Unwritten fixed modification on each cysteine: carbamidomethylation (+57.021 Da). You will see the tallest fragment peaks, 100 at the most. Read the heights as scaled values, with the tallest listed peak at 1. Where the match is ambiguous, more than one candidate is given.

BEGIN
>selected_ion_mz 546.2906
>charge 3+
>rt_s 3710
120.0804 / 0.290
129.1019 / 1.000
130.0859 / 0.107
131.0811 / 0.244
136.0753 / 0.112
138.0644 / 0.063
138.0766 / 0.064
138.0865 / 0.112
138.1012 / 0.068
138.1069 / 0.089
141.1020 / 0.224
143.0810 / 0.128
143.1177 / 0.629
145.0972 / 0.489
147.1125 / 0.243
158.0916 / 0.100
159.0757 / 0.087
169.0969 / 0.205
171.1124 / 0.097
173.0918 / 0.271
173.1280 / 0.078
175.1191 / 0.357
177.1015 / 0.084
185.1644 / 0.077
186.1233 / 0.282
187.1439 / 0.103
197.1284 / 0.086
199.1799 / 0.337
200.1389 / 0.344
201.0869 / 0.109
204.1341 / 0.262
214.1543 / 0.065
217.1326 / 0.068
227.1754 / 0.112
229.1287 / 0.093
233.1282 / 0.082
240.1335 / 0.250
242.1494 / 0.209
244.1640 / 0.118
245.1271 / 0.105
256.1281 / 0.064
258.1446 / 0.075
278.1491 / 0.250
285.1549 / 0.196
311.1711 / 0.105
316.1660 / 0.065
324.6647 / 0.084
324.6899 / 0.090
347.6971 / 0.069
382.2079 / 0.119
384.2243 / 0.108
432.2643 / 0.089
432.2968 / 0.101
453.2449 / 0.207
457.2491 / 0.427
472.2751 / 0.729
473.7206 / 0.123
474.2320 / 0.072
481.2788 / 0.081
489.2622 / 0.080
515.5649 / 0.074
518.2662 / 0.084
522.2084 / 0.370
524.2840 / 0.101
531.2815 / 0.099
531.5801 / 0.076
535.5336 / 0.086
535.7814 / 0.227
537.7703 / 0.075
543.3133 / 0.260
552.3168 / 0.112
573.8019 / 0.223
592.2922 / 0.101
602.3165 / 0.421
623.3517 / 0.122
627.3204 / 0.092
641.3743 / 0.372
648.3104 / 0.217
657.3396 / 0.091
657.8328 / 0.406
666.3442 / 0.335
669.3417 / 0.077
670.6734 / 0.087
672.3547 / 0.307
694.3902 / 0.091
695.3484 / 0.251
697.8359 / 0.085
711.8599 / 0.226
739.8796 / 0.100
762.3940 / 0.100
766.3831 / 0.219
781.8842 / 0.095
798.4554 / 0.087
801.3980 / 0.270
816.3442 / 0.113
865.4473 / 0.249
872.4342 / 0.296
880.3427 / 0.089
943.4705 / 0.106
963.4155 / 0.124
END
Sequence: AAVAAPAAAAAEEAPVEK
Probability correct: 99%
Other candidates: n/a
Modified residues: none; Elemental formula: C71H117N19O25; Monoisotopic mass: 1635.8468 Da; Error: +1.9 ppm; Bond coverage: 13 of 17; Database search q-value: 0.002; Precursor neutral mass: 1635.850 Da; Peptide ends: one end was not made by the enzyme
Peaks accounted for: y1-H2O 129.1019; y1-NH3 130.0859; b2 143.0810; y1 147.1125; a3 214.1543; b3 242.1494; y2-H2O 258.1446; b5 384.2243; y4 472.2751; b6 481.2788; y5 543.3133; b7 552.3168; b8 623.3517; y13++ 627.3204; y6 672.3547; b9 694.3902; y7 801.3980; y8 872.4342; y9 943.4705

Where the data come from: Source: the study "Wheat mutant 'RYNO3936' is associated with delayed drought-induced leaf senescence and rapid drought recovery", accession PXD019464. Species of origin: Triticum aestivum. Experimental condition: material: leaf. Protein digestion was performed with trypsin. The mass spectrometer used for acquisition was Orbitrap Fusion.